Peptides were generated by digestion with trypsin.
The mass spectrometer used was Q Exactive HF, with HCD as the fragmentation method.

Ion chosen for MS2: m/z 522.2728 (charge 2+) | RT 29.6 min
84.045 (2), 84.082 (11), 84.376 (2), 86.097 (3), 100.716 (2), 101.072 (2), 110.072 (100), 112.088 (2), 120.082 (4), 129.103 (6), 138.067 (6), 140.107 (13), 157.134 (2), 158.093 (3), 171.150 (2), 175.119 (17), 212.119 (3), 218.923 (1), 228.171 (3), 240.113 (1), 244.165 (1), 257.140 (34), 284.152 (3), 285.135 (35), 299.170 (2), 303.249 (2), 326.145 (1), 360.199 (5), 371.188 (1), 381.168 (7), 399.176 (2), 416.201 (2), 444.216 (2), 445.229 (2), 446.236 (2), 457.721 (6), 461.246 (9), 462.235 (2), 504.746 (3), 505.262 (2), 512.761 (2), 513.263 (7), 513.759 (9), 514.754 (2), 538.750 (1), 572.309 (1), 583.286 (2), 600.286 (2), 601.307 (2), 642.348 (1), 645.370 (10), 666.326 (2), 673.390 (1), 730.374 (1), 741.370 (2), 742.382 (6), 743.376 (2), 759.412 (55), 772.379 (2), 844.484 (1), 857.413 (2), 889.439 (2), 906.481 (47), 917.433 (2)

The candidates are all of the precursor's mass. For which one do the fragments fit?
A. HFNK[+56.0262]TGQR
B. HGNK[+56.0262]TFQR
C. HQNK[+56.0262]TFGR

Candidate A, HFNK[+56.0262]TGQR. A count of matched b and y ions gives 10 for A, 4 for B and 2 for C.

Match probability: 90%
Labelled peaks: imm(H) 110.072; y6 759.412; y7 906.481; b2 285.135; a2 257.140; y1 175.119; y5 645.370; prec-17^2 513.759; y4 461.246; prec-18^2 513.263; b3-18 381.168; y6-17 742.382; y3 360.199; imm(F) 120.082; y1-17 158.093; imm(R-17) 112.088; b6 741.370; imm(Q) 101.072; y4-17 444.216; int NK[+56.0262] 299.170; b3 399.176; imm(Q-17) 84.045; y7-17^2 445.229; b6^2 371.188